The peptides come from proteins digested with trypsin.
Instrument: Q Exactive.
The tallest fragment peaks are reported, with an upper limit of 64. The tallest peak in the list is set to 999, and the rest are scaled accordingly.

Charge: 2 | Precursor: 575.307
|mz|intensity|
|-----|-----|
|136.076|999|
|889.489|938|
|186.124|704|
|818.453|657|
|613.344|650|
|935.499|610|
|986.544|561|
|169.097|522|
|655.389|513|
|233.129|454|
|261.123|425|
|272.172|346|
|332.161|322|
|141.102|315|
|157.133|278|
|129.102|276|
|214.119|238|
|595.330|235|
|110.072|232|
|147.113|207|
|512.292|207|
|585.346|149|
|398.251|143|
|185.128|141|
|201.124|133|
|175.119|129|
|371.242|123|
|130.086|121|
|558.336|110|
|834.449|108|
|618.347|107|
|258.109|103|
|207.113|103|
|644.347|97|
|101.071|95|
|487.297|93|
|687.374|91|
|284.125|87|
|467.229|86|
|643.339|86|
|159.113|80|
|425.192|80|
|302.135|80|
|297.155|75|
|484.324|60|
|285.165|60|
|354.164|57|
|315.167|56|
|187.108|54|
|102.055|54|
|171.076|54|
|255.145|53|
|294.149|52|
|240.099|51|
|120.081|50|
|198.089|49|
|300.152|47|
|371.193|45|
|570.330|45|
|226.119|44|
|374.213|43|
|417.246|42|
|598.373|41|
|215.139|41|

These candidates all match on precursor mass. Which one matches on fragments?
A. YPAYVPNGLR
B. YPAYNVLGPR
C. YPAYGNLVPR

C
b and y ions that find a matching peak: 7 for A, 8 for B and 11 for C.

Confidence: high, 99%
Interpreted peaks:
m/z 175.119: y1
m/z 272.172: y2
m/z 371.242: y3
m/z 484.324: y4
m/z 598.373: y5
m/z 655.389: y6
m/z 818.453: y7
m/z 889.489: y8
m/z 986.544: y9
m/z 261.123: b2
m/z 332.161: b3
m/z 255.145: y2-NH3
m/z 233.129: a2
m/z 141.102: internal-PA-CO
m/z 169.097: internal-PA
m/z 136.076: imm Y